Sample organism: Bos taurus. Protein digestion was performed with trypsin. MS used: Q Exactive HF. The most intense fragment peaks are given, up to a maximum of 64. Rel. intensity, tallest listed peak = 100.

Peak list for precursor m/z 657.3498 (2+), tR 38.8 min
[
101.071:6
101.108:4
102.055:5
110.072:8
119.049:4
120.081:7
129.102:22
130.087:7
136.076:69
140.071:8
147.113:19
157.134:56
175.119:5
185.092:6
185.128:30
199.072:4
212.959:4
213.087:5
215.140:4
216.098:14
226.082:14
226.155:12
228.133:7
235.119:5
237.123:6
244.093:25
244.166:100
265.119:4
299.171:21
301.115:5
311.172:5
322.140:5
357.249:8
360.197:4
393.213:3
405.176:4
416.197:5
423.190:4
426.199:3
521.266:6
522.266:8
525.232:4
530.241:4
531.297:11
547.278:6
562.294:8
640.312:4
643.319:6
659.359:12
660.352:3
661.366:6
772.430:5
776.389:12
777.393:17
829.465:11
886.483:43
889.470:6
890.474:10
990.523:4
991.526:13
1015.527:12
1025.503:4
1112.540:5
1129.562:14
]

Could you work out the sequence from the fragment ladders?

Precursor neutral mass is 1312.685 Da (m/z 657.3498, charge state 2+).

y ions: C-terminus first, starting mass water plus a proton (19.018):
y1 147.113: +128.095 = K
y2 244.166: +97.053 = P
y3 357.249: +113.083 = L/I
y4 531.297: +174.048 = C(+71.04)
y5 659.359: +128.062 = Q
y7 829.465: +170.106 = possibly A + V, or G + L/I
y8 886.483: +57.018 = G
y9 1015.527: +129.044 = E
y10 1129.562: +114.035 = N
MH+ minus the last y ion: 184.13 = possibly A + L/I

b series read N-terminus first; origin at a proton (1.007):
b2 185.128: +184.121 = possibly A + L/I
b3 299.171: +114.043 = N

Partial sequence: [184.121]NEG[170.106]QC(pam)LPK. Read L as L or I.

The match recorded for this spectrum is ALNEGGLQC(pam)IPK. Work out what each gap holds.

184.121 Da is AL, whose residues add up to 184.121.
170.106 Da is GL, whose residues add up to 170.106.
Total: 1312.681 Da calculated, 1312.685 Da from the precursor.

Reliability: 99%
Identified fragments:
| m/z | ion |
|---|---|
| 101.071 | imm Q |
| 101.108 | imm K |
| 102.055 | imm E |
| 129.102 | y1-H2O |
| 130.087 | y1-NH3 |
| 147.113 | y1 |
| 157.134 | a2 |
| 185.128 | b2 |
| 216.098 | internal NE-CO |
| 226.082 | internal NE-H2O |
| 226.155 | y2-H2O |
| 228.133 | internal LN |
| 244.093 | internal NE |
| 244.166 | y2 |
| 299.171 | b3 |
| 301.115 | internal NEG |
| 357.249 | y3 |
| 416.197 | internal LQC(pam) |
| 525.232 | b6-NH3 |
| 531.297 | y4 |
| 659.359 | y5 |
| 829.465 | y7 |
| 886.483 | y8 |
| 1015.527 | y9 |
| 1112.540 | y10-NH3 |
| 1129.562 | y10 |